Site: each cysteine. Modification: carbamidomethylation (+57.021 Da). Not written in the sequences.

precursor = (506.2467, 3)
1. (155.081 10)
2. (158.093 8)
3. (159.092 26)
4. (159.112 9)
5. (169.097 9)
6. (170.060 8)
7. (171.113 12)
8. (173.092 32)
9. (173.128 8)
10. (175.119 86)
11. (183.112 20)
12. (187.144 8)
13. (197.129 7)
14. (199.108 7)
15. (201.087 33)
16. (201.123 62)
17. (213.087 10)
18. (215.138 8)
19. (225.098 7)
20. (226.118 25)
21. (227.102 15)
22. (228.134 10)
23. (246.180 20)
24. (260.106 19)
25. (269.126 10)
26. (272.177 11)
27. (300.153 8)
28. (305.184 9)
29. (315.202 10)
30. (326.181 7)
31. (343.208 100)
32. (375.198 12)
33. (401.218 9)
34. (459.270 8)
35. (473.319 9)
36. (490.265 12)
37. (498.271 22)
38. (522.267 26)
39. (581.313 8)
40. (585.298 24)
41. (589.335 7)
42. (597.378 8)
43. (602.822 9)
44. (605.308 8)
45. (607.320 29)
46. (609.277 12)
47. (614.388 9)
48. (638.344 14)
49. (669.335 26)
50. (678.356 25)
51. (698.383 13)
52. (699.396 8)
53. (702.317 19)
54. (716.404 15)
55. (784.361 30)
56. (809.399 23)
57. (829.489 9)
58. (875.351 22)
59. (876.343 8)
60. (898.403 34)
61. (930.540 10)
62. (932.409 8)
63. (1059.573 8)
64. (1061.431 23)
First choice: LWERPDDFDPAR, probability 90%
Mods: none | Calculated monoisotopic mass: 1515.7106 Da | Error: +5.0 ppm | Matched intensity: 26% | Cleavages seen: 6 of 11 | Stretches of unproven order: E3-R4, P5-D7, F8-D9, P10-A11
Fragment assignments:
1. (155.081 10) ?
2. (158.093 8) y1-NH3
3. (159.092 26) immonium W
4. (159.112 9) ?
5. (169.097 9) ?
6. (170.060 8) ?
7. (171.113 12) ?
8. (173.092 32) ?
9. (173.128 8) ?
10. (175.119 86) y1
11. (183.112 20) ?
12. (187.144 8) ?
13. (197.129 7) ?
14. (199.108 7) ?
15. (201.087 33) ?
16. (201.123 62) ?
17. (213.087 10) ?
18. (215.138 8) ?
19. (225.098 7) ?
20. (226.118 25) ?
21. (227.102 15) ?
22. (228.134 10) ?
23. (246.180 20) ?
24. (260.106 19) ?
25. (269.126 10) ?
26. (272.177 11) a2
27. (300.153 8) ?
28. (305.184 9) ?
29. (315.202 10) ?
30. (326.181 7) y3-NH3
31. (343.208 100) y3
32. (375.198 12) ?
33. (401.218 9) a3
34. (459.270 8) ?
35. (473.319 9) ?
36. (490.265 12) ?
37. (498.271 22) ?
38. (522.267 26) ?
39. (581.313 8) ?
40. (585.298 24) ?
41. (589.335 7) ?
42. (597.378 8) ?
43. (602.822 9) ?
44. (605.308 8) y5
45. (607.320 29) ?
46. (609.277 12) y10 2+
47. (614.388 9) ?
48. (638.344 14) ?
49. (669.335 26) ?
50. (678.356 25) ?
51. (698.383 13) ?
52. (699.396 8) ?
53. (702.317 19) y11 2+
54. (716.404 15) ?
55. (784.361 30) ?
56. (809.399 23) ?
57. (829.489 9) ?
58. (875.351 22) ?
59. (876.343 8) ?
60. (898.403 34) ?
61. (930.540 10) ?
62. (932.409 8) y8
63. (1059.573 8) ?
64. (1061.431 23) ?

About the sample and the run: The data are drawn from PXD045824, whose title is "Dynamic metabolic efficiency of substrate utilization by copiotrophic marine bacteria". The study's record names Alteromonas macleodii and Ruegeria pomeroyi DSS-3. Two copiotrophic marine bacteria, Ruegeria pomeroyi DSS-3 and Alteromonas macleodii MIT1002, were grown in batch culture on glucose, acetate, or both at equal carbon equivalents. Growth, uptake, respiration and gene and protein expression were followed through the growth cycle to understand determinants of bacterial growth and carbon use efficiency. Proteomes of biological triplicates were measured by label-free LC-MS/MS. Recorded for this sample: strain: DSS-3; material: cells; medium: glucose + acetate. Protease for the digest: trypsin. Instrument: Orbitrap Fusion.